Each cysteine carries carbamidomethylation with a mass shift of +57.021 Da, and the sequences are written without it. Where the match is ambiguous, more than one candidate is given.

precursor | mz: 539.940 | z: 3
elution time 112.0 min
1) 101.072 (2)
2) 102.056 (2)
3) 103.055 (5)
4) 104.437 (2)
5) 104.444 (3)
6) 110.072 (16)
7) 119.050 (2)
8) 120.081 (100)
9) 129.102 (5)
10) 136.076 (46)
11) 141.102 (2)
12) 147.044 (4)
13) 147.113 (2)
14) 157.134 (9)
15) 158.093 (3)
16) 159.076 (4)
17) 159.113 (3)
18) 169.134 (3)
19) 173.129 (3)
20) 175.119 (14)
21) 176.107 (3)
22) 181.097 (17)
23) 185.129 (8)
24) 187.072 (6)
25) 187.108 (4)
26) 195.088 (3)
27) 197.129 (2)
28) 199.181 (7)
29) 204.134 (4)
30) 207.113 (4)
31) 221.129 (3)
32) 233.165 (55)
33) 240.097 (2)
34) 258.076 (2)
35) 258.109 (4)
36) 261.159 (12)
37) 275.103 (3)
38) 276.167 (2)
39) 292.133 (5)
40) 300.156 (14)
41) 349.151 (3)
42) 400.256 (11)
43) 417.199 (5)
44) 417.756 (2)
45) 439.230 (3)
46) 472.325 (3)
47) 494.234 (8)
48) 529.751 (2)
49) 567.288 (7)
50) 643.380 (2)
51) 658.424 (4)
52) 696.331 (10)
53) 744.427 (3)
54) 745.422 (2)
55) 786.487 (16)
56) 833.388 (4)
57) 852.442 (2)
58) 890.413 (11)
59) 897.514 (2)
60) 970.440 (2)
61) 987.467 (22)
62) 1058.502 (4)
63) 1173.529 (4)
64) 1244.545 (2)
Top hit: FIIADAPGHEQYTR - firm, 99%
PTMs: none
Elemental formula: C73H108N20O22
Theoretical neutral mass: 1616.7947 Da
Protein match: sulfate adenylyltransferase (cysN, A0ABR4R9N5)
Fragment assignments: y1 175.119 | y2 276.167 | y3 439.230 | y4 567.288 | y5 696.331 | y6 833.388 | y6 2+ 417.199 | y7 890.413 | y8 987.467 | y8 2+ 494.234 | y9 1058.502 | y9 2+ 529.751 | y10 1173.529 | b2 261.159 | y1-NH3 158.093 | y8-NH3 970.440 | a2 233.165 | internal-IA-CO 157.134 | internal-AD-CO 159.076 | internal-IA 185.129 | internal-AD 187.072 | internal-GH 195.088 | internal-EQ-H2O 240.097 | internal-EQ 258.109 | internal-IAD 300.156 | Q immonium 101.072 | E immonium 102.056 | H immonium 110.072 | F immonium 120.081 | Y immonium 136.076
Further peaks fit a co-eluting peptide: YQGASVLLAR (2+, m/z 539.31): b3 349.151 | y4 472.325 | y6 658.424 | y8 786.487

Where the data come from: Sample from Bordetella bronchiseptica. Sample details: material: cells; medium: Stainer-Scholte medium. Enzyme used for proteolysis: trypsin. Acquisition instrument: Q Exactive.